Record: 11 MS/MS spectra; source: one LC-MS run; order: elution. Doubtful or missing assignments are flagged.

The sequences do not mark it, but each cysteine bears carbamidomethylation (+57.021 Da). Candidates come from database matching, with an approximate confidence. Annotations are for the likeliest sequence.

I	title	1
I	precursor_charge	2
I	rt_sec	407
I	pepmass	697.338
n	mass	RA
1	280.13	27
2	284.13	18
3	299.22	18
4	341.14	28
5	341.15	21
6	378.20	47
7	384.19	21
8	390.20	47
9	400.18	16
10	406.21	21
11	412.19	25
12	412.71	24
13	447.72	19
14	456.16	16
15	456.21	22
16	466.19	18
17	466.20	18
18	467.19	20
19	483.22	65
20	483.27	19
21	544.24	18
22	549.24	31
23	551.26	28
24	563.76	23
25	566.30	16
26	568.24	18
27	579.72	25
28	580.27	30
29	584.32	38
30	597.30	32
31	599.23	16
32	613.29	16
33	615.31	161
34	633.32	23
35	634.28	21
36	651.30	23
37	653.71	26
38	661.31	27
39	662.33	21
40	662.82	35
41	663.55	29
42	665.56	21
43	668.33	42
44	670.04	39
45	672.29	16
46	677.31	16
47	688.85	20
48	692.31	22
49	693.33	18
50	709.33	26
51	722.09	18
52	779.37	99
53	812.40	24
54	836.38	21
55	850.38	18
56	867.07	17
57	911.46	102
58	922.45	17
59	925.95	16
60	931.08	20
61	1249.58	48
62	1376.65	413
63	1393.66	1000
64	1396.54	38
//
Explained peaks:
1393.66	precursor
615.31	y5
911.46	y8
779.37	b8
483.22	b5
390.20	y3
580.27	b6
412.19	b4
651.30	b7
384.19	a4
634.28	b7-NH3
447.72	y8-NH3²⁺
466.20	b5-NH3
284.13	b3
613.29	y11²⁺
Leading candidate: APDQAPAQPQNKQ[Deamidated] - speculative; or APDQAPAQPQN[Deamidated]KQ - speculative
Too few site-determining ions to place the modification firmly.

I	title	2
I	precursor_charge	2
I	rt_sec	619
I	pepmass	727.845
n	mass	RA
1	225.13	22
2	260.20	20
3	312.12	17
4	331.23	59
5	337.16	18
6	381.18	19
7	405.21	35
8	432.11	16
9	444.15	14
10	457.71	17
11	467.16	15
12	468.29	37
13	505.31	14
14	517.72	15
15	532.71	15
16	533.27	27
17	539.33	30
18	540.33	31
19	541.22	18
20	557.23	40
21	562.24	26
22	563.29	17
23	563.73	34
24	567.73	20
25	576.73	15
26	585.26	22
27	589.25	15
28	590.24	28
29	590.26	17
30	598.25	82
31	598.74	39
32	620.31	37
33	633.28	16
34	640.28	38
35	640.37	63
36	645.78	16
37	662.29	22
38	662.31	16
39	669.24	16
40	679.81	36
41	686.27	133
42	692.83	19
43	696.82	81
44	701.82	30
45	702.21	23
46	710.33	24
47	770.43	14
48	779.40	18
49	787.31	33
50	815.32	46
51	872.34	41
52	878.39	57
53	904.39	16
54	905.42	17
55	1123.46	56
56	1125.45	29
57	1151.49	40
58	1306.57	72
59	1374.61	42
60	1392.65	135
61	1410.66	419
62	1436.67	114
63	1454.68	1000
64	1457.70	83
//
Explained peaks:
1454.68	precursor
686.27	b5
598.25	b10²⁺
640.37	y6
331.23	y3
815.32	b6
468.29	y4
405.21	b3
539.33	y5
533.27	b4
662.29	y11-H2O²⁺
260.20	y2
645.78	b11-H2O²⁺
669.24	b5-NH3
589.25	b10-H2O²⁺
Leading candidate: IQYQEETAHALK, carrying an aluminium ion in place of three protons (+23.958 Da) at an undetermined site - good
Protein: Ferritin (Amuc_1703, B2UM77)
Protein's organism: Akkermansia muciniphila

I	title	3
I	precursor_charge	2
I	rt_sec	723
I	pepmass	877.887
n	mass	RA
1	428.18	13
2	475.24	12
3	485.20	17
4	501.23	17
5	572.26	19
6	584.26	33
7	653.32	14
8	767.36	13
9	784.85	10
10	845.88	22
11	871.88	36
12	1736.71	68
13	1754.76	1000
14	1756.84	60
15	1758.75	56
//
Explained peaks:
1754.76	precursor
584.26	b6
845.88	precursor-CH4SO²⁺
485.20	b5
653.32	y5
428.18	b4
767.36	y6
Leading candidate: PDQSGVM[Oxidation]ADANYSLDR - good
Formula: C71H111N21O29S
Monoisotopic mass: 1753.7577 Da
Protein: Tetratricopeptide TPR_2 repeat protein (Amuc_0544, B2UP12)
Protein's organism: Akkermansia muciniphila
Termini: one end was not made by the enzyme

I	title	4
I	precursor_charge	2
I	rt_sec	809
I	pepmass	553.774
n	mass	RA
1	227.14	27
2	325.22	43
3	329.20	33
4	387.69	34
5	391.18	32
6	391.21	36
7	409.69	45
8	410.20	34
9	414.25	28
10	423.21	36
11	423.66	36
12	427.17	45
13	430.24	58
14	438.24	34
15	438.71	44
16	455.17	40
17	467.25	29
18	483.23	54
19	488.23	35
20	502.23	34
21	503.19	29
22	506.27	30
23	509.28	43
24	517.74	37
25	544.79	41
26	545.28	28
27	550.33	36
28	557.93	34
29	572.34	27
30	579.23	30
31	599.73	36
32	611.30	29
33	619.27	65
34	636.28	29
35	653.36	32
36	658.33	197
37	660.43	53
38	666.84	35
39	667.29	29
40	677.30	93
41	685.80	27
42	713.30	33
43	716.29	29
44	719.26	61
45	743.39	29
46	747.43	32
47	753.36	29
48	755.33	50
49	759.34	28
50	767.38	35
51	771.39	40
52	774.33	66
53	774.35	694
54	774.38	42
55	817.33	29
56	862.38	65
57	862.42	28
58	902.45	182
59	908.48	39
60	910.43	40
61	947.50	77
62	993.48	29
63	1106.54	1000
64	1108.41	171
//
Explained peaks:
1106.54	precursor
774.35	y7
902.45	y8
677.30	y6
430.24	b4
325.22	KPV internal
Leading candidate: GFKPVACGDR - tentative

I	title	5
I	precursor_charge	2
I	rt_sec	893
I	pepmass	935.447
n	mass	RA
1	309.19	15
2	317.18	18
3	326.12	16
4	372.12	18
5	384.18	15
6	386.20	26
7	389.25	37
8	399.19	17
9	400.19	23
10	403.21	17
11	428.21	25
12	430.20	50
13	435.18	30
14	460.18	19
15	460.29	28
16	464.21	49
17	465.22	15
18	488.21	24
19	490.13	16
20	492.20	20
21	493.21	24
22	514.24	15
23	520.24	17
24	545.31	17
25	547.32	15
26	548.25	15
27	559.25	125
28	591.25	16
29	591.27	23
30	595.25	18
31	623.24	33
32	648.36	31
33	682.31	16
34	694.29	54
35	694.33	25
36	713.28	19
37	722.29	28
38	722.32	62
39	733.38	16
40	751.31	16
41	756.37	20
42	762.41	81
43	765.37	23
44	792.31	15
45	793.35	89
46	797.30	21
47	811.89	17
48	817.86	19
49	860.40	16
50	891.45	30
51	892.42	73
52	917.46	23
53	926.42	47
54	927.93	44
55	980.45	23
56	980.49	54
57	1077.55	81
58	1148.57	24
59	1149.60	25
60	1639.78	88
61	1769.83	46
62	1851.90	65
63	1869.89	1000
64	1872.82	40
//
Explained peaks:
1869.89	precursor
559.25	b6
793.35	b8
1639.78	y16
762.41	y7
1077.55	y10
892.42	b9
722.32	b7
389.25	y3
648.36	y6
891.45	y8
460.29	y4
1148.57	y11
756.37	y14²⁺
811.89	y16-NH3²⁺
547.32	y5
Leading candidate: VMAGAEYAVSENTSATLR - firm
Formula: C78H128N22O29S
Monoisotopic mass: 1868.8938 Da
Protein: Uncharacterized protein (Amuc_1412, B2UKW2)
Protein's organism: Akkermansia muciniphila
Termini: one end was not made by the enzyme

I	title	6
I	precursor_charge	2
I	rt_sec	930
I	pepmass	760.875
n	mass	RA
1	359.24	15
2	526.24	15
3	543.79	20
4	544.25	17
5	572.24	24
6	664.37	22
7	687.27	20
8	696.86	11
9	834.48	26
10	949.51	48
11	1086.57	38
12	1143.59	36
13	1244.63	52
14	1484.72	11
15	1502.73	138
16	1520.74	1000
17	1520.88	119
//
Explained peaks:
1520.74	precursor
1244.63	y12
949.51	y9
1086.57	y10
1143.59	y11
834.48	y8
572.24	b5
664.37	y6
687.27	b6
543.79	y10²⁺
544.25	a5
359.24	y3
Leading candidate: EFTGHDGLAYAALR - firm
Formula: C68H101N19O21
Monoisotopic mass: 1519.7419 Da
Protein: Uncharacterized protein (Amuc_2133, B2UPR4)
Protein's organism: Akkermansia muciniphila

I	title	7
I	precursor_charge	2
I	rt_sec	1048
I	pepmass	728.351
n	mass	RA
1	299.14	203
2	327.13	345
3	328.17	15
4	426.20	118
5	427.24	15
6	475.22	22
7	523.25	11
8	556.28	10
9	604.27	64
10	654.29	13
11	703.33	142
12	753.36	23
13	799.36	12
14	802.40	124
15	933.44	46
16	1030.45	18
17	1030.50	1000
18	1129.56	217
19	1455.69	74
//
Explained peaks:
1030.50	y9
327.13	b2
1129.56	y10
299.14	a2
703.33	y6
802.40	y7
426.20	b3
1455.69	precursor
604.27	y5
933.44	y8
753.36	b6
475.22	y4
427.24	VPMV internal
328.17	VPM internal
654.29	b5
523.25	b4
556.28	y10-H2O²⁺
Leading candidate: YYVPMVVEQDGR - firm
Formula: C65H98N16O20S
Monoisotopic mass: 1454.6864 Da
Protein: ATP-dependent Clp protease proteolytic subunit (clpP, B2UQZ2)
Protein's organism: Akkermansia muciniphila
Termini: one end was not made by the enzyme

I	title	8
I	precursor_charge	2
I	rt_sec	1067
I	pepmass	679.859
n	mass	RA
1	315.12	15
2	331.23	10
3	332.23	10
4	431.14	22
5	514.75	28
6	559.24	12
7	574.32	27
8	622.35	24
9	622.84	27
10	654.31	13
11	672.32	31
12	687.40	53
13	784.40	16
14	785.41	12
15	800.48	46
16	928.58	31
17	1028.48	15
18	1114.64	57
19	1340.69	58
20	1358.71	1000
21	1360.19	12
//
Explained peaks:
1358.71	precursor
1114.64	y10
687.40	y6
800.48	y7
672.32	b6
928.58	y8
514.75	b9²⁺
574.32	y5
622.84	y11²⁺ iso1
622.35	y11²⁺
431.14	b4
1028.48	b9
654.31	b6-H2O
559.24	b5
785.41	b7
331.23	y3
Leading candidate: DEADKLLQDAIK - firm
Formula: C58H99N15O22
Monoisotopic mass: 1357.7089 Da
Protein: Type II and III secretion system protein (Amuc_1098, B2UR39)
Protein's organism: Akkermansia muciniphila
Termini: one end was not made by the enzyme

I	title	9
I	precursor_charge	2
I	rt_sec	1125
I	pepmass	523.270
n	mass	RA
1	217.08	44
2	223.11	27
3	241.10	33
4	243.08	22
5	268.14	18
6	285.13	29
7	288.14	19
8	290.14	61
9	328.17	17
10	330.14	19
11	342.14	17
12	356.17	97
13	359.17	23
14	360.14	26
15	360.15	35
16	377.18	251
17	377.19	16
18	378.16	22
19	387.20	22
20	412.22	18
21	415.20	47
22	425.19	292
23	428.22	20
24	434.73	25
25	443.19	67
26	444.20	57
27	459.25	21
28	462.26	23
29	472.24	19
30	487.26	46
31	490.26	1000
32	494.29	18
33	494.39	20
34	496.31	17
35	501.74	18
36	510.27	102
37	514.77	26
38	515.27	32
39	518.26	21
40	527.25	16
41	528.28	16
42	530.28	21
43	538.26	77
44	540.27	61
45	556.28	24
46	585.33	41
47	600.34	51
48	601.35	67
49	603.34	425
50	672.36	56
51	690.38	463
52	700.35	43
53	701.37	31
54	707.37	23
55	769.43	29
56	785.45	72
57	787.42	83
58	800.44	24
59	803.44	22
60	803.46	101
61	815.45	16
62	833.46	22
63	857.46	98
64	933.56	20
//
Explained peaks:
490.26	y4
690.38	y6
603.34	y5
425.19	b4-H2O
377.18	y3
803.46	y7
356.17	b3
538.26	b5-H2O
785.45	y7-H2O
443.19	b4
290.14	y2
672.36	y6-H2O
585.33	y5-H2O
360.15	y3-NH3
515.27	precursor-NH3²⁺ iso1
514.77	precursor-NH3²⁺
556.28	b5
359.17	y3-H2O
243.08	b2
459.25	y8-NH3²⁺
472.24	y4-H2O
328.17	a3
528.28	a5
Leading candidate: [Glu->pyro-Glu]-EMLSILSDR - fair

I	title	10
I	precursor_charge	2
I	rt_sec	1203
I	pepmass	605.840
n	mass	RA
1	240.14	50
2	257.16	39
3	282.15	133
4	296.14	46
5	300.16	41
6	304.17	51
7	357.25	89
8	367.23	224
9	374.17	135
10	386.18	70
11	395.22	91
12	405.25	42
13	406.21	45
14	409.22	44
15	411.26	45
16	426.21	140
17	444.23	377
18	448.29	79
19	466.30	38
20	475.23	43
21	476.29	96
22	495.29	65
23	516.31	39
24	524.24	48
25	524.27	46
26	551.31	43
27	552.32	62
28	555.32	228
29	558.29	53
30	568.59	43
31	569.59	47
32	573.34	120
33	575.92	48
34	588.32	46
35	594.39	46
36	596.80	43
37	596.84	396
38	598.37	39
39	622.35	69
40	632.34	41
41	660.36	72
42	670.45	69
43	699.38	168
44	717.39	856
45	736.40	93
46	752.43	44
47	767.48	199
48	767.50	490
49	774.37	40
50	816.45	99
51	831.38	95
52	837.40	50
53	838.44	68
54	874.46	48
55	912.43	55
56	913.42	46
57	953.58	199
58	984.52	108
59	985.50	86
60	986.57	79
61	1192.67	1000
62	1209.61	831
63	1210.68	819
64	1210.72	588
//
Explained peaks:
717.39	y7
1210.68	precursor
596.84	precursor-H2O²⁺
555.32	y5-H2O
367.23	a4
699.38	y7-H2O
282.15	b3
573.34	y5
816.45	y8
476.29	b5-H2O
395.22	b4
986.57	y10
660.36	y6
551.31	b6
516.31	y4
Leading candidate: [Glu->pyro-Glu]-EIGLVGSGLLDR - fair

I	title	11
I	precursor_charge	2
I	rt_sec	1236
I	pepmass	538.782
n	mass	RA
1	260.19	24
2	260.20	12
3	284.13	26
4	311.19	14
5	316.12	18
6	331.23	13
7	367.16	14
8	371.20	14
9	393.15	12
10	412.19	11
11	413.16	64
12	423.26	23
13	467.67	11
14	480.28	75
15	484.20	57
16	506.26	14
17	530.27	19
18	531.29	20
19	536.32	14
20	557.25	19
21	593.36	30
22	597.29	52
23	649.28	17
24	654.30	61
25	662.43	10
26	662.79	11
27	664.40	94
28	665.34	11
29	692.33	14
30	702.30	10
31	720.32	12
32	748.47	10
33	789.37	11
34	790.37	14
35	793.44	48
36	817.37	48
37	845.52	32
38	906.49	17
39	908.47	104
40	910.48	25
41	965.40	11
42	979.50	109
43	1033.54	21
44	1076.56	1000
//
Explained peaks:
1076.56	precursor
979.50	y9
908.47	y8
664.40	y6
480.28	y4
413.16	b4
654.30	b7
484.20	b5
597.29	b6
817.37	b8
793.44	y7
593.36	y5
284.13	b3
423.26	y3
530.27	precursor-NH3²⁺
260.20	y2
789.37	a8
Leading candidate: PADEAIGYIK - firm
Formula: C49H77N11O16
Monoisotopic mass: 1075.5550 Da
Protein: Pyruvate flavodoxin/ferredoxin oxidoreductase domain protein (Amuc_0799, B2UQ98)
Protein's organism: Akkermansia muciniphila
Termini: one end was not made by the enzyme

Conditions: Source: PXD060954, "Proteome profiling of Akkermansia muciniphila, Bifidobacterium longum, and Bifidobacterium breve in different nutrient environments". Species of origin: Akkermansia muciniphila ATCC BAA-835. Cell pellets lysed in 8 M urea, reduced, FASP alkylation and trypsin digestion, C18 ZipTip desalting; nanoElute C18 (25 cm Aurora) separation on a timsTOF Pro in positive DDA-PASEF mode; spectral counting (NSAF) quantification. Experimental condition: strain: ATCC BAA-835; treatment: monoculture; medium: BHI base medium; material: cell pellet; time: 24 h. Digestion of the proteins employed trypsin. The data come from timsTOF Pro.